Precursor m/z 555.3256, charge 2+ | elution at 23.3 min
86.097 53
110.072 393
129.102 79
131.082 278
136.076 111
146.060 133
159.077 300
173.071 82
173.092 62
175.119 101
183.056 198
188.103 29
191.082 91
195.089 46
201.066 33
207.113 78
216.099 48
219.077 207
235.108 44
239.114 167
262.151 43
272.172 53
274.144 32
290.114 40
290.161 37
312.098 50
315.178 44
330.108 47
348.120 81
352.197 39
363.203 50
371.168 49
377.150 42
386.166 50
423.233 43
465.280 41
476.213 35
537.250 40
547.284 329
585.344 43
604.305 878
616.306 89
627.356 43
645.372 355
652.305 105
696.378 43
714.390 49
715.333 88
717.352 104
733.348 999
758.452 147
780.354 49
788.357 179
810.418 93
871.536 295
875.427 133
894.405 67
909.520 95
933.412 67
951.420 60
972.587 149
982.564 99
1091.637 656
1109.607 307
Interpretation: HTILPGSKTR 0.99
Modified residues: none
Formula: C48H84N16O14
Calculated mass: 1108.6353 Da
Matched intensity: 20%
Bonds covered: 5 of 9
From protein: Ankyrin repeat domain-containing protein 11 (ANKRD11, Q6UB99)
Species: Homo sapiens
Order not shown by the fragments: P5-T9
Fragment annotation: 110.072 (immonium H) | 645.372 (y6) | 871.536 (y8) | 239.114 (b2) | 972.587 (y9) | 758.452 (y7) | 175.119 (y1) | 86.097 (immonium L/I) | 627.356 (y6-18) | 465.280 (b4) | 352.197 (b3)

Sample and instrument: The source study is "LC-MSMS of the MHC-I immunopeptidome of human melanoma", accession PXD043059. The sample was sourced from Homo sapiens. The study maps the MHC class I immunopeptidome of human melanoma to identify tumor antigens for immunotherapy. HLA class I-bound peptides were immunopurified and sequenced by LC-MS/MS, and the peptides were identified against sample-specific databases built from RNA-sequencing. The deposited runs come from several melanoma samples (cell lines or tumor tissues), each injected once or twice, with no treatment groups. Conditions of this sample: extract: MHC class I immunoprecipitated peptides. The spectra come from peptides that were not subjected to protease digestion. Which instrument? orbitrap.